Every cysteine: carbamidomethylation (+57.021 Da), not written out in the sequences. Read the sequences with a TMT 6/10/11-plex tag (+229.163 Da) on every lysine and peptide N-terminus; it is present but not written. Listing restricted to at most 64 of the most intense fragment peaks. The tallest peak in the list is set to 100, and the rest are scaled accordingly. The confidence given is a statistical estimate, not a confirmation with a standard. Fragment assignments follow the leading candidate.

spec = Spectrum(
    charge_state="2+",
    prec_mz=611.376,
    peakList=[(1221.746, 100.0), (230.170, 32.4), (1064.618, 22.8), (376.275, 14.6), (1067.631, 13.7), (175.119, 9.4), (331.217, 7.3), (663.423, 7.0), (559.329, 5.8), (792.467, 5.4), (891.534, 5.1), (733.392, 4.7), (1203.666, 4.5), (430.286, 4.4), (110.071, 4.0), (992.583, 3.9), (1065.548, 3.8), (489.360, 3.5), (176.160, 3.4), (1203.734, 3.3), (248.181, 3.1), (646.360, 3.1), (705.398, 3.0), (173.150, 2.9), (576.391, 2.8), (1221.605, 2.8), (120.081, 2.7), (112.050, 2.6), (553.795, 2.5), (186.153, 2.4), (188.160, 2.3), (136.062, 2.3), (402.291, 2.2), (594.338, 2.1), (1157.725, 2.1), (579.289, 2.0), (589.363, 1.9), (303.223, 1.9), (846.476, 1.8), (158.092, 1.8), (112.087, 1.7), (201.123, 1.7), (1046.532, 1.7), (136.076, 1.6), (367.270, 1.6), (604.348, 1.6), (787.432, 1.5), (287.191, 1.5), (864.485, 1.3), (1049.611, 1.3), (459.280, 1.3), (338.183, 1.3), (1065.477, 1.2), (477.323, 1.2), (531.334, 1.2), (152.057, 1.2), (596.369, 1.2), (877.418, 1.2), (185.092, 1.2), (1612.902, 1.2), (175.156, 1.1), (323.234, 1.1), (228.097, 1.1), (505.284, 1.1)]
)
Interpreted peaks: 376.28 = y1 +K, 489.36 = y2 +L, 576.39 = y3 +S, 663.42 = y4 +S, 792.47 = y5 +E, 891.53 = y6 +V, 331.22 = b1 +T, 430.29 = b2 +V, 559.33 = b3 +E, 646.36 = b4 +S, 733.39 = b5 +S, 846.48 = b6 +L, 303.22 = a1, 402.29 = a2, 531.33 = a3, 705.40 = a5, 1221.75 = precursor, 230.17 = tag ion
ID: TVESSLK, near certain, 99%
Modifications: only the fixed ones | Chemical formula: C48[13C]8H98N10[15N]2O17 | Taxon: Homo sapiens | Precursor neutral mass: 1220.737 Da | Order taken from the database: none

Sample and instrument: Species: Homo sapiens. Conditions of this sample: material: esophageal biopsy; multiplexed: Barrett's esophagus, paired adjacent normal and non-Barrett's control biopsies. The protease used was trypsin. Recorded on Q Exactive HF-X. Fragment peaks have been charge-reduced to 1+ wherever their charge could be determined.